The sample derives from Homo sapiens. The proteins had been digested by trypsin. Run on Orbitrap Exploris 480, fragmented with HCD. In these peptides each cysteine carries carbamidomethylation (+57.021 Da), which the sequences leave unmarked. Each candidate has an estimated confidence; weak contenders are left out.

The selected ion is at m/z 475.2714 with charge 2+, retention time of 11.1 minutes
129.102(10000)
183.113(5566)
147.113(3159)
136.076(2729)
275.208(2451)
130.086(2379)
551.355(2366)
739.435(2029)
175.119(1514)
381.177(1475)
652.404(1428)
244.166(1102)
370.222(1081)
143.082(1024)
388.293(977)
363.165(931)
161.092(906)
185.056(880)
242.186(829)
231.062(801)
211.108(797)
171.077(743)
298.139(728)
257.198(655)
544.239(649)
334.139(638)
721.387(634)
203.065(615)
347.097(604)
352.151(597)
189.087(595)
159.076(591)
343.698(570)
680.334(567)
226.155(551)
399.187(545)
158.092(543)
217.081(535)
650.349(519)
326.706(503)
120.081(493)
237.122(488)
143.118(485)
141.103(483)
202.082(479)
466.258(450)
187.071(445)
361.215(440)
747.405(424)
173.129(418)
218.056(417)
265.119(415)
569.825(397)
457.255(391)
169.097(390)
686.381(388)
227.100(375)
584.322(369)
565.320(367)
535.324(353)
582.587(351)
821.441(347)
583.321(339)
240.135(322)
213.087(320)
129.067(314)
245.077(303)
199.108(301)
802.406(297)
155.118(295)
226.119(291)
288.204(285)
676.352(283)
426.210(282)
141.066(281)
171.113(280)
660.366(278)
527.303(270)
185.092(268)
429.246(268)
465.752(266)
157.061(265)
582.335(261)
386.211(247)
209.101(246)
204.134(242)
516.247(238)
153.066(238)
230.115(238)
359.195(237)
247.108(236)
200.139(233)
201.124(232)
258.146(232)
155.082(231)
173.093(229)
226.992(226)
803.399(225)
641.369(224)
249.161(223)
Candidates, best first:
1. (-18.01)-EVSTYIKK [likely, 75%]
Assigned peaks:
147.113  y1
275.208  y2
388.293  y3
551.355  y4
652.404  y5
326.706  y5++
739.435  y6
370.222  y6++
211.108  b2
298.139  b3
399.187  b4
129.102  y1-H2O
130.086  y1-NH3
257.198  y2-H2O
361.215  y6-H2O++
381.177  b4-H2O
544.239  b5-H2O
183.113  a2
466.258  parent-H2O++
334.139  STY-H2O internal
352.151  STY internal
136.076  immonium Y